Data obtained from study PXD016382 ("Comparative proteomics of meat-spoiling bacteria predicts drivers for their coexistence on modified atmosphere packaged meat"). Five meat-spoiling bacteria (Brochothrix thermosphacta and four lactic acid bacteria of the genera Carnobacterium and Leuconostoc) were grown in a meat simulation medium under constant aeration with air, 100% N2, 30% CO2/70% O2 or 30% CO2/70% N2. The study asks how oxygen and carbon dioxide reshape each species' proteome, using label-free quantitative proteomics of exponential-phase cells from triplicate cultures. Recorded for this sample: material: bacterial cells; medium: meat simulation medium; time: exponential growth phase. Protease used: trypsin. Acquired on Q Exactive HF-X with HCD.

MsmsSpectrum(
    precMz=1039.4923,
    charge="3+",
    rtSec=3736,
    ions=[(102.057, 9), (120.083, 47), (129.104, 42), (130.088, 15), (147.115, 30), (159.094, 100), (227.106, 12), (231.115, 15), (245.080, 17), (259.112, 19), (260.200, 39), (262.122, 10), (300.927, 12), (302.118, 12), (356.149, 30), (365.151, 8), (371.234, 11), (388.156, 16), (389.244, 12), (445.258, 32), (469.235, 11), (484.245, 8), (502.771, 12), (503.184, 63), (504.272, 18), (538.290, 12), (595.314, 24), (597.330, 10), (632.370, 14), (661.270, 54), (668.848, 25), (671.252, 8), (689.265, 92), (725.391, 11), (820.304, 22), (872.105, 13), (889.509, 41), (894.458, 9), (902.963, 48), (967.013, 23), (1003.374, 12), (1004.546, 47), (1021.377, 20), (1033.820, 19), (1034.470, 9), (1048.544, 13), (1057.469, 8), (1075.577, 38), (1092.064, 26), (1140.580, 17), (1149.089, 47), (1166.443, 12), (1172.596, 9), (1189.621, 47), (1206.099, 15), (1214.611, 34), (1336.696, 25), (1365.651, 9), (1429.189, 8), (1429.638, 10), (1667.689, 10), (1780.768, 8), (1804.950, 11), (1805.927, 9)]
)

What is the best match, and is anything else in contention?
  (pyro)-QFEDWMNSYKPEELFNADGSLKDELK - very strong

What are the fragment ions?
imm(W) 159.094, b5+ 689.265, b4+ 503.184, a5+ 661.270, y16++ 902.963, imm(F) 120.083, y20++ 1149.089, y9+ 1004.546, y11+ 1189.621, y1-H2O+ 129.104, y8+ 889.509, y2+ 260.200, y10+ 1075.577, y21++ 1214.611, y8++ 445.258, int. PEE 356.149, y1+ 147.115, y19++ 1092.064, y12+ 1336.696, y12++ 668.848, y11++ 595.314, y17++ 967.013, b6+ 820.304, b8+ 1021.377, b2+ 259.112, precursor-NH3+++ 1033.820, y4+ 504.272, y20-NH3++ 1140.580, int. ED 245.080, b3+ 388.156, y21-NH3++ 1206.099, y1-NH3+ 130.088, a2+ 231.115, y5+ 632.370, y18++ 1048.544, y3+ 389.244, int. PE 227.106, y10++ 538.290, b9-H2O+ 1166.443, b8-H2O+ 1003.374, int. DW 302.118, y9++ 502.771, y13++ 725.391, y3-H2O+ 371.234, int. PEEL 469.235, b13+ 1667.689, int. FN 262.122, imm(E) 102.057, y11-NH3+ 1172.596, y16-NH3++ 894.458, b5-H2O+ 671.252, int. NSY 365.151, b14+ 1780.768, int. KPEE 484.245

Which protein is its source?
Phosphoketolase family protein (KII88_08430, A0AB35G1H8, Leuconostoc gelidum), residues 331 to 356 (shared; other genes: 1).

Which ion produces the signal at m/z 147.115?
The annotation at m/z 147.115 is y1+, which stands for the last residue (K), charge 1+.

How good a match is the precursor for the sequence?
Theory gives m/z 1039.4780; the error is then +13.8 ppm.

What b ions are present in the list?
b2, b3, b4, b5, b6, b8, b13 and b14.